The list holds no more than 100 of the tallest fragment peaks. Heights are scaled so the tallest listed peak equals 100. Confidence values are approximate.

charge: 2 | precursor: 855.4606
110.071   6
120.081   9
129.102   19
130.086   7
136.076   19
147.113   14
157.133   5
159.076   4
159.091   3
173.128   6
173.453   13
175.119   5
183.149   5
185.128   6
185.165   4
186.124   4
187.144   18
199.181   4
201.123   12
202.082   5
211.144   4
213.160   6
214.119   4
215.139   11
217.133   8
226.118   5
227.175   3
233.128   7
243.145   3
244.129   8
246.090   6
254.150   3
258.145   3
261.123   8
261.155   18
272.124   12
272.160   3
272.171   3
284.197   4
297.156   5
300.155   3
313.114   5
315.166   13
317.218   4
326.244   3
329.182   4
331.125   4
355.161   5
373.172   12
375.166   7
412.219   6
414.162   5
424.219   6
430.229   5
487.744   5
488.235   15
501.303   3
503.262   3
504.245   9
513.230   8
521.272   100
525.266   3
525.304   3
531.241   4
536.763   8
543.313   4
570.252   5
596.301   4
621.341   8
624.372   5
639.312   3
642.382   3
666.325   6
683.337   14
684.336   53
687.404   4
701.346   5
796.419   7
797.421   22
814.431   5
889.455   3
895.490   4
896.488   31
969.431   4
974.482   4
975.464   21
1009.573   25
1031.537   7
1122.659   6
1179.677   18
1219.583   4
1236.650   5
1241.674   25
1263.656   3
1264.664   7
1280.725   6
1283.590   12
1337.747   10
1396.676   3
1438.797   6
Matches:
1. GDVTGTGLIVIYPYNK (very strong, 99%)
PTMs: none; Formula: C79H124N18O24; Calculated mass: 1708.9036 Da; Precursor error: +1.8 ppm; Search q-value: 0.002; Protein: Porin (SMUL_3013, A0AA86DZD5); Residues: 359-374; Residues whose order the peaks leave open: G1-V3
Fragment annotation:
- y1, 147.113
- y2, 261.155
- y3, 424.219
- y4, 521.272
- y5, 684.336
- y6, 797.421
- y7, 896.488
- y8, 1009.573
- y9, 1122.659
- y10, 1179.677
- y11, 1280.725
- y12, 1337.747
- y13, 1438.797
- b3, 272.124
- b4, 373.172
- b6, 531.241
- b8, 701.346
- b9, 814.431
- y1-H2O, 129.102
- y1-NH3, 130.086
- y2-H2O, 243.145
- y4-H2O, 503.262
- y4-NH3, 504.245
- b4-H2O, 355.161
- b6-H2O, 513.230
- b7-H2O, 570.252
- b8-H2O, 683.337
- b9-H2O, 796.419
- b10-H2O, 895.490
- a3, 244.129
- internal TG, 159.076
- internal VT-CO, 173.128
- internal IV-CO, 185.165
- internal LI-CO, 199.181
- internal VT, 201.123
- internal IV, 213.160
- internal LI, 227.175
- internal YP-CO, 233.128
- internal TGL-H2O, 254.150
- internal VTG, 258.145
- internal YP, 261.123
- internal TGL, 272.160
- internal GLI, 284.197
- internal LIV, 326.244
- internal GTGL, 329.182
- internal PYN, 375.166
- imm(Y), 136.076

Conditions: Species in the dataset: Sulfurospirillum multivorans and Sulfurospirillum cavolei NBRC 109482. Conditions of this sample: material: cells; extract: crude extract, short SDS gel cleanup. Proteolytic enzyme: trypsin. Instrument used: Orbitrap Fusion. Fragmentation used: HCD.